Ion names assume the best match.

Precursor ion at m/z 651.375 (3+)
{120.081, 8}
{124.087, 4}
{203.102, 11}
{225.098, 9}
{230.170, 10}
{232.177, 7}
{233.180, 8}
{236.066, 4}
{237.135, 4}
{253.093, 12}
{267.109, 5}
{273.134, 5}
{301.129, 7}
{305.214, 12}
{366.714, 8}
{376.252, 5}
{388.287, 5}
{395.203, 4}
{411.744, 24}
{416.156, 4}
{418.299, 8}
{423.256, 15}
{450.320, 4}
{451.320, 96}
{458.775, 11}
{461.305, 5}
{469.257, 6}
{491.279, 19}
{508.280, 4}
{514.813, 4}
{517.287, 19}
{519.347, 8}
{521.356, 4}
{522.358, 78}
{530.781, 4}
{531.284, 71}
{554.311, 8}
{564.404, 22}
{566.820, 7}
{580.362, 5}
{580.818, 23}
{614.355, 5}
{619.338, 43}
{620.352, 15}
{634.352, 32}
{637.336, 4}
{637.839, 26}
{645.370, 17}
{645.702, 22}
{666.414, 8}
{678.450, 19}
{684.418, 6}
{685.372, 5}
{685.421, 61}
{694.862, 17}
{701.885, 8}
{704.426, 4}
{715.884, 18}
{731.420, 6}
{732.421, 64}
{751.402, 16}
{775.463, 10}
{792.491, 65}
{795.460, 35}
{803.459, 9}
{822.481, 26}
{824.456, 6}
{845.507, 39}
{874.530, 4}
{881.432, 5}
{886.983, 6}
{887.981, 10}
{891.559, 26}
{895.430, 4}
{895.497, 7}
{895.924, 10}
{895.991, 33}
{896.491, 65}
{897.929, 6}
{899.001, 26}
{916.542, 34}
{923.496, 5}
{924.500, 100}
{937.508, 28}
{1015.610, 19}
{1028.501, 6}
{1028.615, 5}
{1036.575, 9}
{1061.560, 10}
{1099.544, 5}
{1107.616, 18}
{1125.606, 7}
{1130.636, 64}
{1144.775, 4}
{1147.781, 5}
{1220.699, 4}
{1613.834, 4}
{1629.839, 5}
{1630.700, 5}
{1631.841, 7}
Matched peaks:
mz,ion
451.320,y1
522.358,y2
685.421,y3
822.481,y4
411.744,y4²⁺
937.508,y5
469.257,y5²⁺
1036.575,y6
1107.616,y7
554.311,y7²⁺
1220.699,y8
731.420,y10²⁺
376.252,b1
491.279,b2
619.338,b3
732.421,b4
845.507,b5
916.542,b6
1015.610,b7
1130.636,b8
634.352,b9²⁺
715.884,b10²⁺
751.402,b11²⁺
704.426,a4
645.370,precursor-H2O³⁺
645.702,precursor-NH3³⁺
225.098,internal DH-CO
253.093,internal DH
273.134,internal HY-CO
301.129,internal HY
416.156,internal DHY
305.214,whole tag
Putative IDs: {"(tmtpro)-ADQLIAVDHYAK(tmtpro)": "99%"}
Modifications: a TMTpro tag on the N-terminus and a TMTpro tag on K12; Calculated monoisotopic mass: 1951.1024 Da; Share of listed intensity explained: 47%; Bonds covered: 11 of 11; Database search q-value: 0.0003; Taxon: Mus musculus; Precursor neutral mass: 1951.103 Da; Termini: one end was not made by the enzyme

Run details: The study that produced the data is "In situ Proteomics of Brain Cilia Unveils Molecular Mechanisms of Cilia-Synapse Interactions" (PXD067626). The sample originates from Mus musculus. Sample conditions: extract: streptavidin-enriched biotinylated proteins; fraction: fraction 6. Proteolysis was carried out with trypsin. Fragmentation by HCD.